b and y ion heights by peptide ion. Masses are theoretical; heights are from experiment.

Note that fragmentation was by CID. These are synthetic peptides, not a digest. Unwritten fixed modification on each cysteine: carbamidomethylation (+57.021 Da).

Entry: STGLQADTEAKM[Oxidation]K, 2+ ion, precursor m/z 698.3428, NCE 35
246.108	7	b3
294.148	17	y2
359.193	12	b4
362.189	1	y6++
419.702	2	y7++
422.243	11	y3
455.221	1	y8++
487.251	15	b5
493.280	31	y4
519.250	14	y9++
551.772	4	b11++
558.288	14	b6
575.792	22	y10++
604.303	100	y11++
622.323	13	y5
625.290	12	b12++
654.827	15	y12++
673.315	35	b7
723.371	61	y6
774.363	12	b8
838.398	37	y7
903.405	16	b9
909.435	86	y8
974.443	19	b10
1037.493	37	y9
1102.537	16	b11
1150.577	1	y10
1207.599	8	y11
1249.573	12	b12

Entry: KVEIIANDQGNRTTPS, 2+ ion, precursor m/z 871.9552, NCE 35
304.150	1	y3
357.213	3	b3
405.198	1	y4
442.248	3	b8++
470.297	6	b4
488.228	1	y9++
506.277	1	b9++
545.250	1	y10++
561.299	5	y5
583.381	12	b5
637.310	1	y12++
654.419	9	b6
669.860	5	b12++
675.342	4	y6
720.384	9	b13++
732.363	12	y7
758.374	1	y14++
768.461	4	b7
770.908	100	b14++
819.434	5	b15++
860.422	17	y8
883.488	19	b8
975.449	10	y9
1011.547	5	b9
1068.568	1	b10
1089.492	24	y10
1160.529	47	y11
1182.611	3	b11
1273.613	22	y12
1338.712	3	b12
1386.697	8	y13
1439.760	2	b13
1515.740	8	y14
1540.808	6	b14
1614.808	3	y15

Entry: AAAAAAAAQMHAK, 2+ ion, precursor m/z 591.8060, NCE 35
214.119	17	b3
218.150	7	y2
285.156	27	b4
343.176	1	y6++
355.209	15	y3
356.193	42	b5
378.695	2	y7++
414.213	5	y8++
427.230	44	b6
449.732	13	y9++
483.235	1	b11++
485.250	28	y10++
486.249	29	y4
498.267	35	b7
518.753	1	b12++
520.769	45	y11++
556.287	6	y12++
569.304	17	b8
614.308	29	y5
685.345	82	y6
697.363	8	b9
756.382	100	y7
827.419	97	y8
828.403	46	b10
898.456	52	y9
965.462	20	b11
969.493	9	y10
1036.499	14	b12
1040.531	4	y11
1111.568	1	y12

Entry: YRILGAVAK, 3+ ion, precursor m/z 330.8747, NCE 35
109.579	1	y2++
147.113	4	y1
159.113	5	y3++
160.589	1	b2++
194.631	6	y4++
217.132	2	b3++
218.150	10	y2
223.142	16	y5++
273.674	26	b4++
279.684	8	y6++
302.184	8	b5++
317.218	28	y3
320.172	4	b2
336.226	1	y7++
337.703	8	b6++
387.237	6	b7++
388.255	13	y4
414.277	5	y8++
422.756	1	b8++
433.256	45	b3
445.277	100	y5
546.340	15	b4
558.361	3	y6
603.361	5	b5
671.445	1	y7
674.398	3	b6
773.467	1	b7

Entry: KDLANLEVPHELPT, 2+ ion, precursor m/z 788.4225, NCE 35
244.129	1	b2
330.202	6	y3
357.213	2	b3
428.250	2	b4
442.248	7	b8++
459.245	2	y4
461.237	1	y8++
517.779	1	y9++
542.293	4	b5
559.304	7	b10++
596.304	4	y5
610.320	5	y11++
623.825	46	b11++
655.377	9	b6
680.367	100	b12++
693.357	43	y6
724.375	8	y13++
728.893	27	b13++
792.425	1	y7
883.488	41	b8
921.468	7	y8
980.541	3	b9
1034.552	4	y9
1117.600	6	b10
1148.595	3	y10
1219.632	2	y11
1246.643	11	b11
1332.716	2	y12
1359.727	31	b12
1447.743	3	y13

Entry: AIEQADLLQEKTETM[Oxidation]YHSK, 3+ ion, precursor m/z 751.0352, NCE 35
234.145	1	y2
267.637	1	y4++
314.171	2	b3
341.155	1	y5++
371.204	1	y3
391.679	1	y6++
442.230	2	b4
456.200	1	y7++
506.724	1	y8++
513.267	4	b5
534.267	1	y4
570.771	3	y9++
620.333	2	b11++
628.294	2	b6
635.293	4	y10++
670.856	2	b12++
681.302	1	y5
699.322	10	y11++
735.378	2	b13++
741.378	4	b7
755.864	1	y12++
782.350	5	y6
812.406	11	y13++
854.462	3	b8
859.419	1	b15++
869.919	32	y14++
905.438	37	y15++
911.393	2	y7
969.467	42	y16++
982.520	1	b9
1009.480	2	b17++
1012.440	3	y8
1033.989	100	y17++
1052.996	1	b18++
1090.531	1	y18++
1111.563	1	b10
1140.535	1	y9
1239.658	1	b11
1269.578	1	y10
1340.706	1	b12
1397.637	1	y11
1469.748	1	b13

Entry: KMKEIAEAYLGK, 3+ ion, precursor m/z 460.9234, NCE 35
147.113	5	y1
204.134	22	y2
240.644	3	y4++
259.144	1	b4++
260.143	11	b2
276.163	4	y5++
315.686	13	b5++
317.218	20	y3
340.684	4	y6++
351.204	18	b6++
376.203	13	y7++
388.238	6	b3
415.726	19	b7++
432.745	11	y8++
451.244	21	b8++
480.282	52	y4
497.266	2	y9++
517.280	7	b4
532.776	8	b9++
551.319	92	y5
561.314	25	y10++
589.318	13	b10++
617.829	13	b11++
626.834	100	y11++
630.364	13	b5
680.361	81	y6
701.401	10	b6
751.398	37	y7
830.444	2	b7
864.483	5	y8
901.481	1	b8
993.525	5	y9
1064.544	1	b9
1121.620	1	y10

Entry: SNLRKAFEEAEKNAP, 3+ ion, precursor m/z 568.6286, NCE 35
187.108	3	y2
202.082	2	b2
215.126	1	y4++
236.137	5	b4++
300.185	1	b5++
301.151	1	y3
315.166	2	b3
335.703	2	b6++
409.238	54	b7++
429.246	3	y4
444.209	1	y8++
471.267	17	b4
473.759	8	b8++
517.743	2	y9++
538.280	10	b9++
553.262	5	y10++
558.288	3	y5
573.799	2	b10++
599.362	4	b5
617.309	1	y11++
629.325	8	y6
638.320	14	b11++
670.399	4	b6
695.360	4	y12++
702.367	22	b12++
758.368	6	y7
759.389	20	b13++
794.908	100	b14++
808.923	1	y14++
817.468	3	b7
887.411	2	y8
946.510	3	b8
1034.479	1	y9
1075.553	2	b9
1105.516	1	y10
1146.590	1	b10
1233.611	1	y11
1275.633	1	b11
1389.712	1	y12
1403.728	1	b12

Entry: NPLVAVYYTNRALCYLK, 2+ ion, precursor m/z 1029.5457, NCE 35
325.187	20	b3
423.260	11	y3
424.255	18	b4
495.293	25	b5
519.282	2	y8++
583.291	25	y4
594.361	27	b6
646.343	27	b11++
651.337	12	y10++
681.862	15	b12++
696.375	23	y5
732.869	5	y11++
738.404	15	b13++
757.424	14	b7
767.412	19	y6
782.403	11	y12++
818.419	22	b14++
899.951	3	b15++
920.488	14	b8
923.513	17	y7
923.998	17	y15++
956.493	18	b16++
1021.535	55	b9
1037.556	12	y8
1138.604	34	y9
1291.679	30	b11
1301.667	59	y10
1362.716	31	b12
1464.730	100	y11
1475.801	64	b13
1563.799	34	y12
1634.836	57	y13
1635.831	67	b14
1733.904	17	y14
1798.895	18	b15
1911.979	13	b16

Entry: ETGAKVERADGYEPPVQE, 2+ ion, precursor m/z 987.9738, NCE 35
276.119	1	y2
288.119	1	b3
359.156	1	b4
375.187	1	y3
472.240	6	y4
487.251	1	b5
529.267	1	b10++
569.293	100	y5
586.320	1	b6
630.796	1	y11++
639.310	1	b12++
695.318	1	y12++
698.336	3	y6
703.831	1	b13++
715.362	1	b7
744.852	1	y13++
752.357	2	b14++
800.884	2	b15++
808.899	2	y14++
844.418	1	y15++
850.418	16	b16++
861.399	1	y7
871.463	2	b8
872.929	3	y16++
914.447	33	b17++
918.420	10	y8
923.453	8	y17++
942.500	3	b9
1033.447	1	y9
1057.527	24	b10
1104.484	1	y10
1114.549	3	b11
1260.585	6	y11
1277.612	17	b12
1389.628	19	y12
1406.655	90	b13
1488.697	4	y13
1503.707	4	b14
1600.760	1	b15
1616.792	1	y14
1699.829	4	b16